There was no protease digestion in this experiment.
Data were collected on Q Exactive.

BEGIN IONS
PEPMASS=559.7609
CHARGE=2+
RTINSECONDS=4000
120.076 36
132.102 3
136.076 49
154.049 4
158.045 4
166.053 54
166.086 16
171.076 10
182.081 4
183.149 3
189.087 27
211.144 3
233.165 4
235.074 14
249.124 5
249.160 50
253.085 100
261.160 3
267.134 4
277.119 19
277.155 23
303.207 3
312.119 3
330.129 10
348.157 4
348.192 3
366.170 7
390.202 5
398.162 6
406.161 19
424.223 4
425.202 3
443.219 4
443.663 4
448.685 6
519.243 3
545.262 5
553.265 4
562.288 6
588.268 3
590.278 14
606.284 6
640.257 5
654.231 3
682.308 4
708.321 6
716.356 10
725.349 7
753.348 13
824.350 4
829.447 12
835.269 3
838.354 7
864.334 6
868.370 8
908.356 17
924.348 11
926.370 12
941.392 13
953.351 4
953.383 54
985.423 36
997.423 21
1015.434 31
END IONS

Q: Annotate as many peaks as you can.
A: 166.053: y1 +M(ox) | 253.085: y2 +S | 366.170: y3 +I | 277.155: b2 +YL | 424.223: b3 +F | 553.265: b4 +E | 682.308: b5 +E | 753.348: b6 +A | 189.087: y2-CH4SO | 235.074: y2-H2O | 348.157: y3-H2O | 824.350: y7-H2O | 249.160: a2 | 725.349: a6 | 312.119: EEA-H2O internal | 330.129: EEA internal | 390.202: LFE internal | 406.161: FEE internal | 519.243: LFEE internal | 136.076: immonium Y

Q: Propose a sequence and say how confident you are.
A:
#1 YLFEEAISM(ox): 0.99